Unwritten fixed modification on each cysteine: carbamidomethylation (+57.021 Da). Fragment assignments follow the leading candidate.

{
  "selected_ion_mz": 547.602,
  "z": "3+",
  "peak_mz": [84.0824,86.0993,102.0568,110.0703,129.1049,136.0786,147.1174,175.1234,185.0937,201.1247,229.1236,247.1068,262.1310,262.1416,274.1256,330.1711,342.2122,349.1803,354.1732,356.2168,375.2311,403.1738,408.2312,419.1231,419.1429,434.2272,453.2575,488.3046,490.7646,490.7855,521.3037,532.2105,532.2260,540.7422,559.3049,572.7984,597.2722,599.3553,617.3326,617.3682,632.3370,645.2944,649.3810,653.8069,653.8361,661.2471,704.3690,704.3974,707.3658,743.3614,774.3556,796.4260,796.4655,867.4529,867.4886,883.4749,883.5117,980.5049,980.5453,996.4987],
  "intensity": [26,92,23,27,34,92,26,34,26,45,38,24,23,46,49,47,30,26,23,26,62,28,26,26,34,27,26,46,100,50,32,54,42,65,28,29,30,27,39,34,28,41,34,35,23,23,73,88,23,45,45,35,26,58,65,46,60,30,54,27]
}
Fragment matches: imm. K-NH3 = 84.0824 | imm. L/I = 86.0993 | imm. E = 102.0568 | imm. Y = 136.0786 | y2 = 262.1416 | b2 = 274.1256 | internal-SEL = 330.1711 | y3 = 375.2311 | b3 = 403.1738 | internal-CEE = 419.1231 | y7++ = 434.2272 | y4 = 488.3046 | b4 = 532.2105 | y5-H2O = 599.3553 | b5 = 645.2944 | y6 = 704.3690 | y7 = 867.4529 | y8 = 996.4987
Call: LCEELEYSELLDK
ID confidence: confident, 99%
Alternatives: none
Modified residues: only the fixed ones | Molecular formula: C71H113N15O27S | Theoretical neutral mass: 1639.7651 Da | Matched intensity: 35% | Cleavages seen: 9 of 12 | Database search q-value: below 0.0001 | Protein match: Oxysterol-binding protein-related protein 3 (OSBPL3, Q9H4L5) | Residues: 559-571 | Species: Homo sapiens | Observed mass: 1639.784 Da

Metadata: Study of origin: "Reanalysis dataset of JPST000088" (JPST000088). The sample under study is from Homo sapiens. Cleaved with trypsin. The mass spectrometer used for acquisition was TripleTOF 5600.